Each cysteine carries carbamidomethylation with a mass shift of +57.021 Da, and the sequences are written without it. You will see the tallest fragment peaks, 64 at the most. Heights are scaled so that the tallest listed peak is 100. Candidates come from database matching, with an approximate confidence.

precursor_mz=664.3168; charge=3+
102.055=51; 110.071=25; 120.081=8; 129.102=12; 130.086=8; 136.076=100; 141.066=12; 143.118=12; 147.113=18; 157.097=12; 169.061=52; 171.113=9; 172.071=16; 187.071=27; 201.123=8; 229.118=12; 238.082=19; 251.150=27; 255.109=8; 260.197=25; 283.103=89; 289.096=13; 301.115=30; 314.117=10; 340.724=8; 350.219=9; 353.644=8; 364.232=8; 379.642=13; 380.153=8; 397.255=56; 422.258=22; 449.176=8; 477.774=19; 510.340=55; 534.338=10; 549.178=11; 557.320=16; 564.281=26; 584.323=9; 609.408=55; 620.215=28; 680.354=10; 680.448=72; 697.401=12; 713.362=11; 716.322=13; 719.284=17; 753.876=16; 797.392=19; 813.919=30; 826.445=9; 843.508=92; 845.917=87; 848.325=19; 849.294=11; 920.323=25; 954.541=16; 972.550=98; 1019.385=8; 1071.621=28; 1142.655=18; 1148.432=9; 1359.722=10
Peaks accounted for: y1 at 147.113, y2 at 260.197, y3 at 397.255, y4 at 510.340, y5 at 609.408, y6 at 680.448, y6 2+ at 340.724, y7 at 843.508, y7 2+ at 422.258, y8 at 972.550, y9 at 1071.621, y10 at 1142.655, y12 2+ at 680.354, y13 2+ at 753.876, y14 2+ at 797.392, y15 2+ at 845.917, y15 3+ at 564.281, b2 at 187.071, b3 at 301.115, b8 at 849.294, b9 at 920.323, b10 at 1019.385, b11 at 1148.432, y1-H2O at 129.102, y1-NH3 at 130.086, y8-H2O at 954.541, y8-H2O 2+ at 477.774, y15-CH4SO 2+ at 813.919, b2-H2O at 169.061, b3-H2O at 283.103, b4-H2O at 380.153, a1 at 102.055, int AV-CO at 143.118, int AV at 171.113, int GN at 172.071, int VE-CO at 201.123, int VE at 229.118, int LH at 251.150, int GCA at 289.096, int VLH at 350.219, int LHL at 364.232, int PSM(ox)GC at 549.178, int PSM(ox)GCA at 620.215, imm(H) at 110.071, imm(Y) at 136.076
Candidate sequences:
- EGNPSM(ox)GCAVEYAVLHLK (99%)
PTMs: oxidation on M6
Theoretical neutral mass: 1989.9288 Da
Mass error: -0.1 ppm
Share of listed intensity explained: 86%
Bonds covered: 15 of 17

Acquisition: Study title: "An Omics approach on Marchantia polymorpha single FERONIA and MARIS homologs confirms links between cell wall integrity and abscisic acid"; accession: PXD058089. The biological source of the sample is Marchantia polymorpha. Thalli with rhizoids ground, urea/DTT extraction, chloroform-methanol precipitation, trypsin digest; pooled library SCX StageTip fractionation; EASY-nLC 1200 C18 nanoLC, Q Exactive Plus, data-dependent Top15 HCD. Experimental condition: run type: fraction series; material: thallus with rhizoids; pooled conditions: Tak-1, Tak-2, Mpfer-1, Mpmri-1; extract: strong cation exchange fractionation; fraction: SCX fraction 6. Cleavage enzyme: trypsin. The fragmentation method was HCD, and the measurements were made on Q Exactive Plus.